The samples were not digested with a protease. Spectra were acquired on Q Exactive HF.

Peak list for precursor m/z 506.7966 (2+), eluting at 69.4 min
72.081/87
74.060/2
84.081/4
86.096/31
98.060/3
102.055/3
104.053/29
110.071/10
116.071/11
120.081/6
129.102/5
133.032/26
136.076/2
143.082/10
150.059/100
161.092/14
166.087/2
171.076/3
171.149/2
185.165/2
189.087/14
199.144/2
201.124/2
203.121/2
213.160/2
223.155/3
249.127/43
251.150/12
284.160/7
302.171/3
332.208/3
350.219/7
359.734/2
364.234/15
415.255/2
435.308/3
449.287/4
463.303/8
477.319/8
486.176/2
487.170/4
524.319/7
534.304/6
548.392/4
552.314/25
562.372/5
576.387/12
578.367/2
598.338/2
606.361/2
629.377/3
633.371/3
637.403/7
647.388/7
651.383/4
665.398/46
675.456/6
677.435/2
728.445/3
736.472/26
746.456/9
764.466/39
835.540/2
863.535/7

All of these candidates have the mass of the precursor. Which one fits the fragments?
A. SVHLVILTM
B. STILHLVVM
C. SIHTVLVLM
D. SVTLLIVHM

Option B, STILHLVVM. The counts of b and y ions that match are 2 for A, 10 for B, 4 for C and 2 for D.

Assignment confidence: 0.99
Peak identities: 150.059 (y1 +M), 249.127 (y2 +V), 598.338 (y5 +HLV), 189.087 (b2 +ST), 302.171 (b3 +I), 415.255 (b4 +L), 552.314 (b5 +H), 665.398 (b6 +L), 764.466 (b7 +V), 863.535 (b8 +V), 171.076 (b2-H2O), 284.160 (b3-H2O), 534.304 (b5-H2O), 647.388 (b6-H2O), 746.456 (b7-H2O), 161.092 (a2), 524.319 (a5), 637.403 (a6), 736.472 (a7), 835.540 (a8), 171.149 (internal VV-CO), 185.165 (internal LV-CO), 199.144 (internal VV), 213.160 (internal LV), 223.155 (internal LH-CO), 251.150 (internal LH), 350.219 (internal HLV), 364.234 (internal ILH), 449.287 (internal HLVV), 463.303 (internal LHLV), 477.319 (internal ILHL), 72.081 (Imm-V), 74.060 (Imm-T), 86.096 (Imm-L/I), 104.053 (Imm-M), 110.071 (Imm-H)